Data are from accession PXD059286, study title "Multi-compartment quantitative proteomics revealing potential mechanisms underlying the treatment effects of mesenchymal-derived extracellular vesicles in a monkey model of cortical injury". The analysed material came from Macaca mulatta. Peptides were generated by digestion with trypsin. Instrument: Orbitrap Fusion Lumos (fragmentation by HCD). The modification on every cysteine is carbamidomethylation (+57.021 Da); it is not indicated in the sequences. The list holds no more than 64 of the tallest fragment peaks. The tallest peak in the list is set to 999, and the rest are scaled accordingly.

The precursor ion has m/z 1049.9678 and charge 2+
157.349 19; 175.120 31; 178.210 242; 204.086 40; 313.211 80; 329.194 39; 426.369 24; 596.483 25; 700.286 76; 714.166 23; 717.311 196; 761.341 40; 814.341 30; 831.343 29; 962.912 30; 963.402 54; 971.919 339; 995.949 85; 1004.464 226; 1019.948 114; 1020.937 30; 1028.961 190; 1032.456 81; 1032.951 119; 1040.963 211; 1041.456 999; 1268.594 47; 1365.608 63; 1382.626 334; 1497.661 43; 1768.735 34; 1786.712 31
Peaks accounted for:
175.120: y1
313.211: b2
329.194: y3
700.286: b5-NH3
717.311: b5
761.341: y8
962.912: b18++
963.402: y18-NH3++
971.919: y18++
1040.963: prec-H2O++
1041.456: prec-NH3++
1268.594: y13
1365.608: y14-NH3
1382.626: y14
1497.661: y15
1768.735: y17-H2O
1786.712: y17
Assignment: RRECDNPAPQNGGASCPGR
Posterior probability: 0.90
Mods: only the fixed ones
Elemental formula: C80H131N33O30S2
Calculated monoisotopic mass: 2097.9181 Da
Precursor mass error: +1.4 ppm
Matched intensity: 67%
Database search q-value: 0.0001
Stretches of unproven order: E3-C4, P7-N11, G12-C16, P17-G18